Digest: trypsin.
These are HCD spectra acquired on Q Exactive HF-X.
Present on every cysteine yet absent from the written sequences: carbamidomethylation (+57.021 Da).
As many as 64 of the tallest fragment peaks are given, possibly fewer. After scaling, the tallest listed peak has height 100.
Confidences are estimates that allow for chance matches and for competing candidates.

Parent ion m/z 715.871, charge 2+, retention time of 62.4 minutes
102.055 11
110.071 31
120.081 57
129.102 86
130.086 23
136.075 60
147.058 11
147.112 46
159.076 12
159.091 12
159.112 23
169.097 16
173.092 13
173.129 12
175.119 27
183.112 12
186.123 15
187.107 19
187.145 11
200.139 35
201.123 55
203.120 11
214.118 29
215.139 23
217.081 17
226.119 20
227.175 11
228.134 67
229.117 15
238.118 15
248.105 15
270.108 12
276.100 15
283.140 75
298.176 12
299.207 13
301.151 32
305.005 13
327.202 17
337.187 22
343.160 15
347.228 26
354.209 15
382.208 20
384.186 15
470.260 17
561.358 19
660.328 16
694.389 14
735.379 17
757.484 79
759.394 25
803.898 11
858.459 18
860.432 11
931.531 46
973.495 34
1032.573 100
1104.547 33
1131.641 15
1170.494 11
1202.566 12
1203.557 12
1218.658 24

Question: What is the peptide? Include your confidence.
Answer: GGIVMDVVNAEQAK
P(correct): 99%

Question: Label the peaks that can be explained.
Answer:
immonium E 102.055
y1-H2O 129.102
y1-NH3 130.086
y1 147.112
a3 200.139
y2-NH3 201.123
b3 228.134
a4 299.207
b4 327.202
y6 660.328
y7 759.394
y8 858.459
y9 973.495
y10 1104.547

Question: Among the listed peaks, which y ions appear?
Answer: y1, y6, y7, y8, y9 and y10.

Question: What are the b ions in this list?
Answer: b3 and b4.

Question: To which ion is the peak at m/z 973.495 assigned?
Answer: m/z 973.495 corresponds to y9, i.e. the last 9 residues (DVVNAEQAK), charge 1+.